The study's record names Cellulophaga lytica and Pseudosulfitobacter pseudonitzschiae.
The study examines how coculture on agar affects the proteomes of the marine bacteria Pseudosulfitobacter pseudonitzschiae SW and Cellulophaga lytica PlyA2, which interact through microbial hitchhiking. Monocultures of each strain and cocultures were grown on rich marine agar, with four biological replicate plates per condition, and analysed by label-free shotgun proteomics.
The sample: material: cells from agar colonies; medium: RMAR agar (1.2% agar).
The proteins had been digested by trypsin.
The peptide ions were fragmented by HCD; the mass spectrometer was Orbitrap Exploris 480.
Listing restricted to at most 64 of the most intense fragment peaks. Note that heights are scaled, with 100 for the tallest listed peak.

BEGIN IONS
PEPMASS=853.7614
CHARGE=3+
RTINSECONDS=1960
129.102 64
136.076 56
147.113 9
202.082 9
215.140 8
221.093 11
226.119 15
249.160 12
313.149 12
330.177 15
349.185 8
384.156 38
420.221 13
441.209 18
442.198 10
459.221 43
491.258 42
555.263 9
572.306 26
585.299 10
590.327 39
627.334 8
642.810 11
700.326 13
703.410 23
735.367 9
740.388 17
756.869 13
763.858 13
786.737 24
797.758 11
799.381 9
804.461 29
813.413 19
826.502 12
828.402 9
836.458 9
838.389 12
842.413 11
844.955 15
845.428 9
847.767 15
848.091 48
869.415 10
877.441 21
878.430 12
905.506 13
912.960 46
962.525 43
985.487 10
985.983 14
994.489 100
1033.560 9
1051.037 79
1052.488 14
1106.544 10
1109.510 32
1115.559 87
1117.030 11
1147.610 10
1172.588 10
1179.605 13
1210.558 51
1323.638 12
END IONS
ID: SNKEIYAQIIDDNAGTTLVAASSR plus a sodium ion in place of a proton (+21.982 Da), site not determined (prob. 90%)
Protein match: Large ribosomal subunit protein uL18 (rplR, F0RF08)
Residues: 34-57
Taxon: Cellulophaga lytica
Observed mass: 2558.262 Da
Peak labels: Imm-Y = 136.08; b2 = 202.08; internal TL = 215.14; b3-NH3 = 313.15; b3 = 330.18; y3 = 349.19; y4 = 420.22; b4-H2O = 441.21; b4-NH3 = 442.20; b4 = 459.22; y5 = 491.26; b5 = 572.31; y6 = 590.33; y14(2+) = 700.33; y7 = 703.41; b6 = 735.37; y15(2+) = 756.87; b13(2+) = 763.86; y22(3+) = 786.74; b14(2+) = 799.38; y8 = 804.46; y16(2+) = 813.41; precursor-H2O(3+) = 847.77; precursor-NH3(3+) = 848.09; b16-H2O(2+) = 869.42; y17(2+) = 877.44; y9 = 905.51; y18(2+) = 912.96; y10 = 962.53; b18(2+) = 985.49; y19-NH3(2+) = 985.98; y19(2+) = 994.49; y11 = 1033.56; y20(2+) = 1051.04; y21-H2O(2+) = 1106.54; y21(2+) = 1115.56; y12 = 1147.61; y22(2+) = 1179.61